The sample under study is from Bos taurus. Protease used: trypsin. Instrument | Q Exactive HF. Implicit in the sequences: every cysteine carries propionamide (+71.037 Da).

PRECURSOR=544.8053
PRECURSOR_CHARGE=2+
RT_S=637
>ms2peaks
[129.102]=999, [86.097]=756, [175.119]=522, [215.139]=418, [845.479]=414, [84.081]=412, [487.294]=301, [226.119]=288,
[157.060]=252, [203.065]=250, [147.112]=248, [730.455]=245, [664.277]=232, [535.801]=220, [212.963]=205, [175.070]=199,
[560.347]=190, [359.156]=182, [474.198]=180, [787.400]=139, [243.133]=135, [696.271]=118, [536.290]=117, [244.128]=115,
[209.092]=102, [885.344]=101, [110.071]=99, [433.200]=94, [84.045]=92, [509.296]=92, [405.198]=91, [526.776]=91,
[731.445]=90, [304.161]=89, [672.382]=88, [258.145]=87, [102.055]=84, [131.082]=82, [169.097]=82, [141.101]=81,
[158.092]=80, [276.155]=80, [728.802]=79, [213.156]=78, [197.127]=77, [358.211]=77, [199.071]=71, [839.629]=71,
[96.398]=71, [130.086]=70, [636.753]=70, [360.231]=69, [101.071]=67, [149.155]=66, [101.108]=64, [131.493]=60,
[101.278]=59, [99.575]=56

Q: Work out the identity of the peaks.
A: y1 = 175.119, y3 = 360.231, y5 = 560.347, y7 = 730.455, y8 = 845.479, y9 2+ = 487.294, b2 = 244.128, b3 = 359.156, y1-NH3 = 158.092, b2-H2O = 226.119, precursor-H2O 2+ = 535.801, precursor-NH3 2+ = 536.290, internal-TVG = 258.145, Imm-K-NH3 = 84.081, Imm-L/I = 86.097, Imm-K = 101.108

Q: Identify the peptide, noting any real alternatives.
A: DKDGLTVGKR
P(correct): 98%

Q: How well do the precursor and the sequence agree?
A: The m/z calculates to 544.8066, so the error is -2.3 ppm.

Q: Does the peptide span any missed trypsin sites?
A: Yes, 2: after K2 and K9.

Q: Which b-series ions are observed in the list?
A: b2 and b3.